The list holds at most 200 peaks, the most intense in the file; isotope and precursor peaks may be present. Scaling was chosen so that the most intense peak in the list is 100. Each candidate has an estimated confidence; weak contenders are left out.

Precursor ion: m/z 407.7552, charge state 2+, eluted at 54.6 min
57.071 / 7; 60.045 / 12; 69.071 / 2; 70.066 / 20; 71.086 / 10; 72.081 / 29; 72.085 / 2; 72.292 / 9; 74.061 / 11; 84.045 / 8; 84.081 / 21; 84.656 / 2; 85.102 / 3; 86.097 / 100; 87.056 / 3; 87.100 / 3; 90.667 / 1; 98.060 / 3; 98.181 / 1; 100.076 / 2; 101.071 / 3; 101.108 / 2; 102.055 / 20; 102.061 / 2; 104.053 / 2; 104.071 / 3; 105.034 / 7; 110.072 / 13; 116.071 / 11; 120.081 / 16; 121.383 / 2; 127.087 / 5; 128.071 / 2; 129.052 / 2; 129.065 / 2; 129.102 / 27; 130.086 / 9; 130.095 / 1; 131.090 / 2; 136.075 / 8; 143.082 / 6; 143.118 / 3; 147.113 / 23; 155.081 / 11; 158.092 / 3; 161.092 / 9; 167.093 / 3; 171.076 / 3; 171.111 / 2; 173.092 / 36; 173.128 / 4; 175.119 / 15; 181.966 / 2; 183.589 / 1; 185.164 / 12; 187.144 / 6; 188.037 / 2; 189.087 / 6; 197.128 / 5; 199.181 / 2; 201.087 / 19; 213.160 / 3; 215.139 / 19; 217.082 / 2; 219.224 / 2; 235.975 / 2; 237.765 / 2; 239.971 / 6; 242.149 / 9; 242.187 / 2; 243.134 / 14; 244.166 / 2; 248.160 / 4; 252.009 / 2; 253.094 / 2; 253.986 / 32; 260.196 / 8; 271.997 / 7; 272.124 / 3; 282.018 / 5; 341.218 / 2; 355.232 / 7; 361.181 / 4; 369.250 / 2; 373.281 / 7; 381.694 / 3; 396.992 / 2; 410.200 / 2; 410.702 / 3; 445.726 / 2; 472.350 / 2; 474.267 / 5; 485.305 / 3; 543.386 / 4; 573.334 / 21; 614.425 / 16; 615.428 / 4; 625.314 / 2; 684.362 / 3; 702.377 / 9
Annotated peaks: [(86.097, "imm L/I"), (173.092, "a2"), (72.081, "imm V"), (129.102, "y1-H2O"), (147.113, "y1"), (84.081, "imm K-NH3"), (102.055, "imm E"), (201.087, "b2"), (614.425, "y6"), (242.149, "int AAV"), (130.086, "y1-NH3"), (260.196, "y2"), (84.045, "imm E-H2O"), (355.232, "int AAVL"), (373.281, "y3"), (543.386, "y5"), (615.428, "y6 iso1"), (272.124, "b3"), (87.100, "imm L/I iso1"), (101.108, "imm K"), (472.350, "y4"), (242.187, "y2-H2O"), (131.090, "y1-NH3 iso1")]
Leading candidate: AEAAVLLK (0.99)
Formula: C37H67N9O11
Calculated mass: 813.4960 Da
Mass error: -0.2 ppm
Explained intensity: 46%
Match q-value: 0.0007
Stretches of unproven order: A1-E2

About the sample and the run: Sample: Arabidopsis thaliana. Recorded for this sample: material: seedlings; time: 8 days growth, 6 h biotin labelling; medium: liquid medium; extract: streptavidin-purified biotinylated proteins, on-bead trypsin digest. Proteolysis was carried out with trypsin. MS instrument: Q Exactive Plus.